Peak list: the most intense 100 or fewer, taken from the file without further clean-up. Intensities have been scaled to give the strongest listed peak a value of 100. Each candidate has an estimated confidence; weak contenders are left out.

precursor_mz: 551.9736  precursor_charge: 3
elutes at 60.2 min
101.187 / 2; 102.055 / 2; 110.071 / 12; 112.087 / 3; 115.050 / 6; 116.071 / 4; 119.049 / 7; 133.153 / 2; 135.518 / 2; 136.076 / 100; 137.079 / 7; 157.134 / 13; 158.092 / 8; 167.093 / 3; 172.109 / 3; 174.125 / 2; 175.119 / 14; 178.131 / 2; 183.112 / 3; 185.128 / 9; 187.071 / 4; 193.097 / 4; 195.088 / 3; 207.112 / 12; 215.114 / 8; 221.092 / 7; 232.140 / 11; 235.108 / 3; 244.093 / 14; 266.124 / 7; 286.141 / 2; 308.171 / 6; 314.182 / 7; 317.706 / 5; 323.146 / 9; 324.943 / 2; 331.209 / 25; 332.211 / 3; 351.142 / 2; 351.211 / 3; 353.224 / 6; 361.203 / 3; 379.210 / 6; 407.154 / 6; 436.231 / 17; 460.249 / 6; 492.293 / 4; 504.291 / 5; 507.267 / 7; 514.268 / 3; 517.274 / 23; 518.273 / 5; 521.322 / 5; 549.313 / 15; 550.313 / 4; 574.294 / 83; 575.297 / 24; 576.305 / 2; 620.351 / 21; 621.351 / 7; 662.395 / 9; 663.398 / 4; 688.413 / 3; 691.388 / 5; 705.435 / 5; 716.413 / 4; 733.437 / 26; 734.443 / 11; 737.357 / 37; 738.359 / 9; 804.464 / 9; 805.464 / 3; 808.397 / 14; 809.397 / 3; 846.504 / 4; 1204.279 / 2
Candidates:
#1 LGHQLIALAYGGEVGR (very strong)
Mods: none | Error: -0.5 ppm | Bond coverage: 13 of 15 | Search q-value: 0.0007 | Precursor neutral mass: 1652.899 Da | Residues whose order the peaks leave open: L1-H3
Peak labels: 175.119 y_1 | 232.140 y_2 | 331.209 y_3 | 460.249 y_4 | 517.274 y_5 | 574.294 y_6 | 737.357 y_7 | 808.397 y_8 | 308.171 b_3 | 436.231 b_4 | 549.313 b_5 | 662.395 b_6 | 733.437 b_7 | 158.092 y_1-NH3 | 215.114 y_2-NH3 | 314.182 y_3-NH3 | 716.413 b_7-NH3 | 521.322 a_5 | 705.435 a_7 | 115.050 int. GG | 157.134 int. IA-CO | 167.093 int. GH-CO | 185.128 int. IA | 187.071 int. GE | 193.097 int. YG-CO | 195.088 int. GH | 207.112 int. AY-CO | 221.092 int. YG | 235.108 int. AY | 244.093 int. GGE | 266.124 int. HQ | 286.141 int. GEV | 323.146 int. GHQ | 379.210 int. HQL | 407.154 int. YGGE | 492.293 int. HQLI | 102.055 E immonium | 110.071 H immonium | 112.087 R-NH3 immonium | 136.076 Y immonium | 137.079 Y immonium isotope | 332.211 y_3 isotope | 518.273 y_5 isotope | 550.313 b_5 isotope | 575.297 y_6 isotope | 576.305 y_6 2nd isotope | 663.398 b_6 isotope | 734.443 b_7 isotope | 738.359 y_7 isotope | 809.397 y_8 isotope

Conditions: The sample material stems from Methanocaldococcus jannaschii. Purified protein run on 12% SDS-PAGE, band cut out, reduced with DTT, in-gel trypsin digestion, C18 desalting; nanoLC (PepMap C18, 25 cm) Q Exactive HF, positive mode, data-dependent top-15 HCD MS/MS. Sample details: material: purified recombinant glutamine amidotransferase, in-gel tryptic peptides; genotype: D110N substitution. Digestion enzyme: trypsin. Note that the instrument was Q Exactive HF.